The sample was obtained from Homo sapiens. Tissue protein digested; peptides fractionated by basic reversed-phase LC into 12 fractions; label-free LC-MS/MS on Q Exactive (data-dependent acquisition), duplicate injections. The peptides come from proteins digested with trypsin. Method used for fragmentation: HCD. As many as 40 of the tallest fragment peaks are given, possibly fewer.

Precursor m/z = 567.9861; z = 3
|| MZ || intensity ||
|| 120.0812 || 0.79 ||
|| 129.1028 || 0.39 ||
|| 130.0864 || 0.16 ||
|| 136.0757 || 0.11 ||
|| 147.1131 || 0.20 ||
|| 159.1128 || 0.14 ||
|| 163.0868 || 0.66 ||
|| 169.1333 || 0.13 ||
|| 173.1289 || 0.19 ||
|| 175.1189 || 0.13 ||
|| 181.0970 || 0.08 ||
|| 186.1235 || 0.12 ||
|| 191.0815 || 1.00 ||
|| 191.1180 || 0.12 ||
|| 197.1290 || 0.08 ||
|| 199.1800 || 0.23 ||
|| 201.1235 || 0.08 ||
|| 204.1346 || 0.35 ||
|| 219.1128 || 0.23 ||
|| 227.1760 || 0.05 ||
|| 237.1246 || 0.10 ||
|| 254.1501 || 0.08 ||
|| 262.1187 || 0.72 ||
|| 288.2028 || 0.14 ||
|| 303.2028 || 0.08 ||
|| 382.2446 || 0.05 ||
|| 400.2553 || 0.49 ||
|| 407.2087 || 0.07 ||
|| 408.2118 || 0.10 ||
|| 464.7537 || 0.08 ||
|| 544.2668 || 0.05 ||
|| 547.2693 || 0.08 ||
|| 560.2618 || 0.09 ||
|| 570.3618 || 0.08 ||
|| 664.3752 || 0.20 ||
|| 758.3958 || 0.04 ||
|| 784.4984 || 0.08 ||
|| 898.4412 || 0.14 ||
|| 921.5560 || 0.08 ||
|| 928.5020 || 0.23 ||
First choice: (carb)-FALPTAHHTLGLPVGK 99%
Elemental formula: C79H124N22O20; Error: +0.1 ppm; Share of listed intensity explained: 70%; Bonds covered: 10 of 15; Organism: Homo sapiens; Residues the ladder does not order: P4-H7, T9-L10, G11-L12
Peaks accounted for: b(1) = 191.0815, immonium F = 120.0812, b(2) = 262.1187, a(1) = 163.0868, y(4) = 400.2553, y(1)-H2O = 129.1028, y(2) = 204.1346, y(1) = 147.1131, y(13)(2+) = 664.3752, y(1)-NH3 = 130.0864, PV-CO internal = 169.1333, y(2)-H2O = 186.1235, y(6) = 570.3618, PV internal = 197.1290, y(3) = 303.2028, y(8) = 784.4984, PVG internal = 254.1501, y(9) = 921.5560, y(4)-H2O = 382.2446, PTAHH internal = 544.2668